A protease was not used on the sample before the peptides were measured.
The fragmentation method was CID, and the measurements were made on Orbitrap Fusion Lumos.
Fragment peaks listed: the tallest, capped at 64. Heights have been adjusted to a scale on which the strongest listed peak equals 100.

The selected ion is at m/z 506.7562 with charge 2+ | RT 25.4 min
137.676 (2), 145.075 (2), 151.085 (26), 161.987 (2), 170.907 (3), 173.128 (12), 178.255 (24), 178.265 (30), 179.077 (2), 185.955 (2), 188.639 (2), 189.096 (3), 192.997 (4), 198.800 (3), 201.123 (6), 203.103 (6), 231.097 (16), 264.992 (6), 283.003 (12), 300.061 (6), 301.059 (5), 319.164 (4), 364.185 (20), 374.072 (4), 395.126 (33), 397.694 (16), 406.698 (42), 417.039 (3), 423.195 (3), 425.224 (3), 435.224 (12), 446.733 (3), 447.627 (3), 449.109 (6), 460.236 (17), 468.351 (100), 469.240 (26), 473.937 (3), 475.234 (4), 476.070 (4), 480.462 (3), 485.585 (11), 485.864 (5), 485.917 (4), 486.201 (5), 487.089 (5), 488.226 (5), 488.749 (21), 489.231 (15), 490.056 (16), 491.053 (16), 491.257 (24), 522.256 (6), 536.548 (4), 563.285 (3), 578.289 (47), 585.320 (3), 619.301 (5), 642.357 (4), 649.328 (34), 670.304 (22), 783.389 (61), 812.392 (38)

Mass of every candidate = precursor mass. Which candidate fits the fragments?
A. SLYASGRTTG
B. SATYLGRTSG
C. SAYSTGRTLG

A, sequence SLYASGRTTG.

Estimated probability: 0.99
Assignments:
- a2, 173.128
- b2, 201.123
- b3, 364.185
- y8-H2O²⁺, 397.694
- y8²⁺, 406.698
- b4, 435.224
- b9-H2O²⁺, 460.236
- b9²⁺, 469.240
- y5, 491.257
- b5, 522.256
- y6, 578.289
- y7, 649.328
- y8, 812.392